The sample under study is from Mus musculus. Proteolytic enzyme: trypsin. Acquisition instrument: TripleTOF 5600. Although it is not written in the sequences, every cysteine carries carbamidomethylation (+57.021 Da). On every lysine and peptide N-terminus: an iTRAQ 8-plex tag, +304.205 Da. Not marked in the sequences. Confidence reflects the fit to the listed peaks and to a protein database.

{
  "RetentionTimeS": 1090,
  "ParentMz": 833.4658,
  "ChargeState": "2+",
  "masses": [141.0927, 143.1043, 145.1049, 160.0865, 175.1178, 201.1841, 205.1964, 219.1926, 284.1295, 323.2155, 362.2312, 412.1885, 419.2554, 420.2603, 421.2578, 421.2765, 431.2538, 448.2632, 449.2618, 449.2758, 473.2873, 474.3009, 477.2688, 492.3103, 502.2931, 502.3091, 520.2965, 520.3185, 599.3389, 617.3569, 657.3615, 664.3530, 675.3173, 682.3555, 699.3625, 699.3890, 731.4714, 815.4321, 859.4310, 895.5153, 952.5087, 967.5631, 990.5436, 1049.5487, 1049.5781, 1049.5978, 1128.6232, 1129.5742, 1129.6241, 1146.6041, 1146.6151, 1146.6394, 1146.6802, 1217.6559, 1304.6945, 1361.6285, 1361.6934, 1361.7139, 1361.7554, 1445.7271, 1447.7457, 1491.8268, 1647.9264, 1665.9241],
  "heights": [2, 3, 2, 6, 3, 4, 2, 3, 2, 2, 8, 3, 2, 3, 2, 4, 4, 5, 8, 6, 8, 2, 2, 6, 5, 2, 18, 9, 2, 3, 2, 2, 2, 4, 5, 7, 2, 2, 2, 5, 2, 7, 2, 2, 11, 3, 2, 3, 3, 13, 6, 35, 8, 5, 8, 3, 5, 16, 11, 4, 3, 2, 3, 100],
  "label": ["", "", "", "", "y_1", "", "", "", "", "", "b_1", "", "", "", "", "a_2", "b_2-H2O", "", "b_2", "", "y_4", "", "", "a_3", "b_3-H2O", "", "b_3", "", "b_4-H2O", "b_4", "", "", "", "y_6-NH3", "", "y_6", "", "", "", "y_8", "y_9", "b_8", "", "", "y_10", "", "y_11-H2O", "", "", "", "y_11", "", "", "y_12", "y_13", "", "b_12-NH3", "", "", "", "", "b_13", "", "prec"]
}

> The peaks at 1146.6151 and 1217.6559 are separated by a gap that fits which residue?
A gap of 71.0408 fits alanine (A), residue mass 71.0371.

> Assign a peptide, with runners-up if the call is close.
GSAPPGPVPEGQIR [99%]

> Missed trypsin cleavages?
None.